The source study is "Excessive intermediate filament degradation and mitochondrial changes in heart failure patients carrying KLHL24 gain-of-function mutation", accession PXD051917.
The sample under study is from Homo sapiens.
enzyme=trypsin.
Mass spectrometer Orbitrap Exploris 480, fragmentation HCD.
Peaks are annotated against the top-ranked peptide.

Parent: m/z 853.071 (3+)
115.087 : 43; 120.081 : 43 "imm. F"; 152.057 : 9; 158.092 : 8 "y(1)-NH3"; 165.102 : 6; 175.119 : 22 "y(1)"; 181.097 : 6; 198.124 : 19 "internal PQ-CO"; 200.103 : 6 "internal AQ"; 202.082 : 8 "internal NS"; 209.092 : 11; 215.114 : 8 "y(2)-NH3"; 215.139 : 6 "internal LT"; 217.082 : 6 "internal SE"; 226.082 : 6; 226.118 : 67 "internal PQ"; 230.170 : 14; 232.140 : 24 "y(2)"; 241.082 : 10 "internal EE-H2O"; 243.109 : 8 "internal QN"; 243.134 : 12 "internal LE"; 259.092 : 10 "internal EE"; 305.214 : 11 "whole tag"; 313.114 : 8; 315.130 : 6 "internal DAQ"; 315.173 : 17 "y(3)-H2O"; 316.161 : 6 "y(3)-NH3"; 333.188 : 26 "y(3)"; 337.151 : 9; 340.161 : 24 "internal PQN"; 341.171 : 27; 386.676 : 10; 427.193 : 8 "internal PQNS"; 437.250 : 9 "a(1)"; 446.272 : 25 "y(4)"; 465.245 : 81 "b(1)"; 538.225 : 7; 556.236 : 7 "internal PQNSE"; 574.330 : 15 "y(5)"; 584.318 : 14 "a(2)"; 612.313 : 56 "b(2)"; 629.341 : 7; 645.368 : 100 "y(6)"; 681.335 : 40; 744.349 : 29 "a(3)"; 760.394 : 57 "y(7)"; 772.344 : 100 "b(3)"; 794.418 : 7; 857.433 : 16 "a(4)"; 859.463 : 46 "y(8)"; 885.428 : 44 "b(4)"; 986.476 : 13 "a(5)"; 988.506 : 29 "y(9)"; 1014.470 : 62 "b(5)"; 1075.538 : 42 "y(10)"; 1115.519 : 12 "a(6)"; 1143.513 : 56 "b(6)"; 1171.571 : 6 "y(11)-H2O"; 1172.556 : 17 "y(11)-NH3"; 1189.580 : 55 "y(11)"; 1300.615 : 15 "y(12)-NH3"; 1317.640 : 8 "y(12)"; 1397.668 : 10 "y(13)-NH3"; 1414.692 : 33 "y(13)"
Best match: [+304.2071]-C[+57.0215]FC[+57.0215]LEEPQNSEVDAQLTGR [99%]
Formula: C100[13C]7H170N28[15N]2O38S2
Intensity explained: 86%
Bond coverage: 18 of 18
Source protein: Collagen alpha-1(XVI) chain (COL16A1, Q07092)
Order not fixed by the main ion series: none